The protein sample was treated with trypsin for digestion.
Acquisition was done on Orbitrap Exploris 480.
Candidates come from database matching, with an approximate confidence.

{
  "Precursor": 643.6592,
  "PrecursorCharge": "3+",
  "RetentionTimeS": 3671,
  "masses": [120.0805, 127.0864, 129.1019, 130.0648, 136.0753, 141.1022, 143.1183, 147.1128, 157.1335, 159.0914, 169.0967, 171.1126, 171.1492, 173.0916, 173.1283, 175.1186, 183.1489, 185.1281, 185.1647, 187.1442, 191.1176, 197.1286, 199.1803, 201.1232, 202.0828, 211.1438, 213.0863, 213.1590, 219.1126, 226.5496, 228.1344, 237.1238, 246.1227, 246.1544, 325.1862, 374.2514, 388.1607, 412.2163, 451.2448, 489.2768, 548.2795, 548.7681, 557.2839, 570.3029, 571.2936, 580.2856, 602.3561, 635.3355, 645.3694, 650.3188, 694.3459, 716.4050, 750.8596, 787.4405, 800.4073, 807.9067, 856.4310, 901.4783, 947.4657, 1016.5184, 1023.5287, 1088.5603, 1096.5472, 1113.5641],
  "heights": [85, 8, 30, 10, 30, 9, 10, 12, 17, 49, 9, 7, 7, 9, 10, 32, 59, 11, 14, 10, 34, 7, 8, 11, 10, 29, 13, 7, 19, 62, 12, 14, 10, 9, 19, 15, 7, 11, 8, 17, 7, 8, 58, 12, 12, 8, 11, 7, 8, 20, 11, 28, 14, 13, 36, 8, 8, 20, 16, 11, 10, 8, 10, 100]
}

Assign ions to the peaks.
y1 +R = 175.1186, y2 +A = 246.1544, y3 +K = 374.2514, y4 +D = 489.2768, y5 +L = 602.3561, y6 +N = 716.4050, y7 +A = 787.4405, y8 +N = 901.4783, y8++ = 451.2448, y9 +D = 1016.5184, y10 +P = 1113.5641, y10++ = 557.2839, y11++ +W = 650.3188, y13++ +NS = 750.8596, b2 +FA = 219.1126, y10-NH3 = 1096.5472, y10-H2O++ = 548.2795, y10-NH3++ = 548.7681, a2 = 191.1176, int AP-CO = 141.1022, int AP = 169.0967, int PL-CO = 183.1489, int NS = 202.0828, int PL = 211.1438, int PD = 213.0863, int LN = 228.1344, int PLN = 325.1862, int NSW = 388.1607, int PLNS = 412.2163, immonium F = 120.0805, immonium W = 159.0914

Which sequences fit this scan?
  FAPLNSWPDNANLDKAR (0.99)

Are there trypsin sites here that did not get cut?
The sequence shows 1: after K15.

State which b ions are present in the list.
b2.

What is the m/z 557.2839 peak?
m/z: 557.2839 | Ion: y10++ | Description: the last 10 residues (PDNANLDKAR), charge 2+

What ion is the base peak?
It is y10 at m/z 1113.5641: the last 10 residues (PDNANLDKAR), charge 1+.